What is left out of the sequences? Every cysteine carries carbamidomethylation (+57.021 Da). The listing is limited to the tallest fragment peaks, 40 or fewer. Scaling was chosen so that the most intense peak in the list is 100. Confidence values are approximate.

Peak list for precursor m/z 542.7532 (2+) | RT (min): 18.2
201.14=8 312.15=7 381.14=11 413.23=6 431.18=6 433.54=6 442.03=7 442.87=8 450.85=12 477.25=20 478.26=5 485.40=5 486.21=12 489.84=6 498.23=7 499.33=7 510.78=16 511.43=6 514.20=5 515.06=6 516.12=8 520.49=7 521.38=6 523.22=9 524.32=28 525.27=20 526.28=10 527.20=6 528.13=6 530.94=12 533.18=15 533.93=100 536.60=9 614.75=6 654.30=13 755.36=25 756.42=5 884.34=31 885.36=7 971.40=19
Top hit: ISETLCSM[+15.9949]K - very strong, 99%
Modified residues: oxidation on M8; Calculated mass: 1083.4940 Da; Bond coverage: 5 of 8; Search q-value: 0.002; Peptide ends: one end was not made by the enzyme
Marked peaks:
533.93: parent-H2O²⁺
884.34: y7
755.36: y6
477.25: y8-H2O²⁺
971.40: y8
654.30: y5
486.21: y8²⁺
381.14: y3
523.22: y4-H2O
442.87: y7²⁺
201.14: b2
885.36: y7 M+1
312.15: b3-H2O
431.18: b4
413.23: b4-H2O
756.42: y6 M+1

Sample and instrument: Sample details: run type: standard; material: synthetic tryptic peptide pool. Which instrument and fragmentation? Orbitrap Fusion ETD and CID. Expect fragment mass errors of up to 0.5 m/z. Source: synthetic peptides.